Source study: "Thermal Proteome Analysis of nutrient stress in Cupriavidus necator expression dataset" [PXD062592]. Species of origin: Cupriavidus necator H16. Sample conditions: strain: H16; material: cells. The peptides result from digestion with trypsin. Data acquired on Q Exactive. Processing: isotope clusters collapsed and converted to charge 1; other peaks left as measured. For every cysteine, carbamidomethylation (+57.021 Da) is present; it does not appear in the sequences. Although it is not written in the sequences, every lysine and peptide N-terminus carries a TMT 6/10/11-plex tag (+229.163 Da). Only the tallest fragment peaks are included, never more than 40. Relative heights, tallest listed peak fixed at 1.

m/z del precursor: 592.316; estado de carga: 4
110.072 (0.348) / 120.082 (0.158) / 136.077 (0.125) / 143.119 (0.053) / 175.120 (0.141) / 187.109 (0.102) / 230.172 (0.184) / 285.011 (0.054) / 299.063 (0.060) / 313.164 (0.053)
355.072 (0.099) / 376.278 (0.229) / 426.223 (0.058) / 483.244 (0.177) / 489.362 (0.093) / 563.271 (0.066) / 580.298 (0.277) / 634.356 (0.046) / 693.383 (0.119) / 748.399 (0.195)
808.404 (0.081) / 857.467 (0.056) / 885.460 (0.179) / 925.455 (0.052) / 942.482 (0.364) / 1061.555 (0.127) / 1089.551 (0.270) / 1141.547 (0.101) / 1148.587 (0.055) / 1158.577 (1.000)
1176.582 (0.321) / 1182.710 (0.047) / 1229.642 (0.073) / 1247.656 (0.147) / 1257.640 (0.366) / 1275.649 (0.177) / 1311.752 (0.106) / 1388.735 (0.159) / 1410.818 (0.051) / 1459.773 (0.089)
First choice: WFANHGFSVLAVDLPGHNR (confident, 99%)
Share of listed intensity explained: 82% | Bond coverage: 15 of 18 | Protein match: Alpha/beta hydrolase (H16_A1312, Q0KC19) | Protein positions: 45-63 | Observed mass: 2365.235 Da | Residues whose order the peaks leave open: W1-A3, H17-N18
Fragment assignments:
110.072 (0.348) imm. H / 120.082 (0.158) imm. F / 136.077 (0.125) unassigned / 143.119 (0.053) unassigned / 175.120 (0.141) y1 / 187.109 (0.102) int(SV) / 230.172 (0.184) cleaved tag / 285.011 (0.054) unassigned / 299.063 (0.060) unassigned / 313.164 (0.053) unassigned
355.072 (0.099) unassigned / 376.278 (0.229) unassigned / 426.223 (0.058) y3 / 483.244 (0.177) y4 / 489.362 (0.093) unassigned / 563.271 (0.066) y5-NH3 / 580.298 (0.277) y5 / 634.356 (0.046) b3 / 693.383 (0.119) y6 / 748.399 (0.195) b4
808.404 (0.081) y7 / 857.467 (0.056) a5 / 885.460 (0.179) b5 / 925.455 (0.052) b6-NH3 / 942.482 (0.364) b6 / 1061.555 (0.127) a7 / 1089.551 (0.270) b7 / 1141.547 (0.101) unassigned / 1148.587 (0.055) a8 / 1158.577 (1.000) b8-H2O
1176.582 (0.321) b8 / 1182.710 (0.047) unassigned / 1229.642 (0.073) unassigned / 1247.656 (0.147) a9 / 1257.640 (0.366) b9-H2O / 1275.649 (0.177) b9 / 1311.752 (0.106) unassigned / 1388.735 (0.159) b10 / 1410.818 (0.051) unassigned / 1459.773 (0.089) b11